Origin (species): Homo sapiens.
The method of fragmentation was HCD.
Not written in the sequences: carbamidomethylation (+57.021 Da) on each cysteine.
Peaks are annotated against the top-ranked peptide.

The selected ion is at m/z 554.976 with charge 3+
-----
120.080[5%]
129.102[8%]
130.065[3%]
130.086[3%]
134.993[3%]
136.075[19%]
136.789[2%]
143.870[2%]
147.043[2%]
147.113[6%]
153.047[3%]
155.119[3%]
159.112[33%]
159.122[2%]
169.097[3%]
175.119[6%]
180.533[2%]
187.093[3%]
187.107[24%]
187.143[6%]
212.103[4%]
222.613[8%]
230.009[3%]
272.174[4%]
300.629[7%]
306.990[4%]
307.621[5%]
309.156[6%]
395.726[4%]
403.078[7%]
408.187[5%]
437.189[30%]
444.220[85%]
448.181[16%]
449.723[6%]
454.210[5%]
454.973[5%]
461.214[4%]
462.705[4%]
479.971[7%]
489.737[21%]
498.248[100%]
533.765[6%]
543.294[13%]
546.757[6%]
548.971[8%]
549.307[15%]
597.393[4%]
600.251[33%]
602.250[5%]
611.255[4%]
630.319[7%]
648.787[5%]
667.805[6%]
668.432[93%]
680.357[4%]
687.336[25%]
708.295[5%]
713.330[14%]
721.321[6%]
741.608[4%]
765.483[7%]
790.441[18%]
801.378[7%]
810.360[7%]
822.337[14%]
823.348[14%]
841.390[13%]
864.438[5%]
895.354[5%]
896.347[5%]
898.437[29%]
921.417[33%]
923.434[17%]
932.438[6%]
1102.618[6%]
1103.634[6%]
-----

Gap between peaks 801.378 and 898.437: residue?
The residue mass of proline (P) is 97.053, which matches the gap of 97.059.

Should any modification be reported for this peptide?
No modification to report.

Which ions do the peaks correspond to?
| m/z | ion |
|---|---|
| 175.119 | y1 |
| 444.220 | y4 |
| 222.613 | y4^2 |
| 543.294 | y5 |
| 630.319 | y6 |
| 687.336 | y7 |
| 801.378 | y8 |
| 898.437 | y9 |
| 449.723 | y9^2 |
| 498.248 | y10^2 |
| 533.765 | y11^2 |
| 597.393 | b5 |
| 668.432 | b6 |
| 765.483 | b7 |
| 489.737 | y10-17^2 |
| 1102.618 | b11-18 |
| 548.971 | prec-18^3 |
| 549.307 | prec-17^3 |
| 159.112 | internal-SV-28 |
| 169.097 | internal-AP |
| 187.107 | internal-SV |
| 212.103 | internal-PN |
| 309.156 | internal-PPN |

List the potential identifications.
KIEILAPPNGSVPGDR
Probability correct: 99%
Competing matches: none found

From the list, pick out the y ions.
y1, y4, y5, y6, y7, y8, y9, y10 and y11.